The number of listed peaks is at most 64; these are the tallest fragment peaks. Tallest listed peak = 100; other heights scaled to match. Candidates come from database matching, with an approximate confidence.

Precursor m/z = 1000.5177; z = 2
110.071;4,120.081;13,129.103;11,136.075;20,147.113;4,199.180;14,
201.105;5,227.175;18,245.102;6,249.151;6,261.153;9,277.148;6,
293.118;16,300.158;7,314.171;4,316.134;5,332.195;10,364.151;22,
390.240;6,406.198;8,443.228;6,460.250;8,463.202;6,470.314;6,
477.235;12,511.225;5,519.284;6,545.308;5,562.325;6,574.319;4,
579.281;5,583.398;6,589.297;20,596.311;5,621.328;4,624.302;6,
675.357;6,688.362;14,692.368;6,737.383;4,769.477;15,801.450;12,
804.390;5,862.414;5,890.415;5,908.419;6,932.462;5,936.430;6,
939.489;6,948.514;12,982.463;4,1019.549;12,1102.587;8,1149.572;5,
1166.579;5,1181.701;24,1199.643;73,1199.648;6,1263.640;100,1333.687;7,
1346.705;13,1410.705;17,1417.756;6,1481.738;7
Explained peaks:
ion	m/z
y1 +K	147.11
y3 +GG	261.15
y4 +A	332.20
y5 +Q	460.25
y6 +E	589.30
y7 +V	688.36
y8 +L	801.45
y9 +F	948.51
y10 +A	1019.55
y11 +M[Oxidation]	1166.58
y12 +P	1263.64
y13 +F	1410.71
y14 +A	1481.74
b2 +LL	227.18
b3 +Y	390.24
b4 +E	519.28
b6 +AF	737.38
y1-H2O	129.10
y5-NH3	443.23
y11-CH4SO	1102.59
y11-NH3	1149.57
y12-CH4SO	1199.64
y13-CH4SO	1346.71
a2	199.18
int PM[Oxidation]A	316.13
int YEA	364.15
int LYE	406.20
int AFPM[Oxidation]	463.20
int LYEA	477.24
int PM[Oxidation]AFLV	675.36
immonium F	120.08
immonium Y	136.08
Proposed sequence: LLYEAFPM[Oxidation]AFLVEQAGGK [secure, 99%]
Chemical formula: C94H142N20O26S
Calculated monoisotopic mass: 1999.0125 Da
Mass error: +4.2 ppm
Bonds covered: 15 of 17
Measured neutral mass: 1999.021 Da
Order not fixed by the main ion series: none

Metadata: The protease here was trypsin.